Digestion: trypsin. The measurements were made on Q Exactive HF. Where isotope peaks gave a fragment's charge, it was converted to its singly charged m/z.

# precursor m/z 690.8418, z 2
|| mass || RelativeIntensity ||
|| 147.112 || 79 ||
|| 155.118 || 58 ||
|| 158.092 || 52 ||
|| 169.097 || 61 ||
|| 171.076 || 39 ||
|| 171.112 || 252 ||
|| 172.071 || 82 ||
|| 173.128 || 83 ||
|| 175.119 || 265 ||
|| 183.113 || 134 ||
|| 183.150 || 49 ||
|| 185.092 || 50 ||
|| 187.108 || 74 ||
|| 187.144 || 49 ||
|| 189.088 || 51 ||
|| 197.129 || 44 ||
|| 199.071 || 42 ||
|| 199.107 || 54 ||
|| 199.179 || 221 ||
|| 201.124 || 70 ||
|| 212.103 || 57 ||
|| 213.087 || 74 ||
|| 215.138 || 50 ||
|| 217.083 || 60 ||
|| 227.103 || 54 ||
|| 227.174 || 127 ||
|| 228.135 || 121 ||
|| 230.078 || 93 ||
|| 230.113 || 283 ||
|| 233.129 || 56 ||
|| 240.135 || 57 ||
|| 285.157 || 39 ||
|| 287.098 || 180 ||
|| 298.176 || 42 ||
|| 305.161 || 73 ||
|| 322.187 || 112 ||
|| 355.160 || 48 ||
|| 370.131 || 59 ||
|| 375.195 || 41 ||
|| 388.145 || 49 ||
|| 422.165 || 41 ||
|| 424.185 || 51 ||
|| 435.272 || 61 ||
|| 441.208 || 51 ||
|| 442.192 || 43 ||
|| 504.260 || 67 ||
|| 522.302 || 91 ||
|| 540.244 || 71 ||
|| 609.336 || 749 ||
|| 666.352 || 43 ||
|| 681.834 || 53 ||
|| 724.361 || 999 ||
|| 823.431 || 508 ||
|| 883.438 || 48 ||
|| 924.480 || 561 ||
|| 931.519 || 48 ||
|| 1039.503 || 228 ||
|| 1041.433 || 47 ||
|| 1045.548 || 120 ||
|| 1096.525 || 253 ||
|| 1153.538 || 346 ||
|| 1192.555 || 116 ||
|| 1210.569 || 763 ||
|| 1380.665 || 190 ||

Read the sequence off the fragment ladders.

Charge 2+ and m/z 690.8418 put the neutral mass of the precursor at 1379.669 Da.

Take water plus a proton (19.018) as the start and read the y series from the C-terminus:
y1 175.119: +156.101 = R
y2 322.187: +147.068 = F
y3 435.272: +113.085 = L/I
y4 522.302: +87.030 = S
y5 609.336: +87.034 = S
y6 724.361: +115.025 = D
y7 823.431: +99.070 = V
y8 924.480: +101.049 = T
y9 1039.503: +115.023 = D
y10 1096.525: +57.022 = G
y11 1153.538: +57.013 = G
y12 1210.569: +57.031 = G
The gap from the last y ion to the whole peptide (MH+) is 170.11, which corresponds to perhaps A + V, or G + L/I (order unknown)

For the b series, read from the N-terminus and start from a proton (1.007):
b2 171.112: +170.105 = perhaps A + V, or G + L/I (order unknown)
b3 228.135: +57.023 = G
b4 285.157: +57.022 = G

Partial sequence: (170.105 Da)GGGDTVDSSLFR. Read L as L or I.

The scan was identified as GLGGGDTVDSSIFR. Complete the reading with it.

170.105 Da is GL, whose residues add up to 170.106.
Its calculated mass is 1379.668 Da, and the precursor gives 1379.669.

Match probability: 99%
Matched peaks: y1-NH3 (158.092), b2 (171.112), internal GGG (172.071), internal TV-CO (173.128), y1 (175.119), internal TV-H2O (183.113), internal DT-CO (189.088), internal DT-H2O (199.071), internal TV (201.124), internal DT (217.083), b3 (228.135), internal GGD (230.078), b4 (285.157), internal GGGD (287.098), y2-NH3 (305.161), y2 (322.187), y3 (435.272), y4 (522.302), b7-H2O (540.244), y5 (609.336), p-H2O++ (681.834), y6 (724.361), y7 (823.431), y8 (924.480), y9 (1039.503), y10 (1096.525), y11 (1153.538), y12-H2O (1192.555), y12 (1210.569)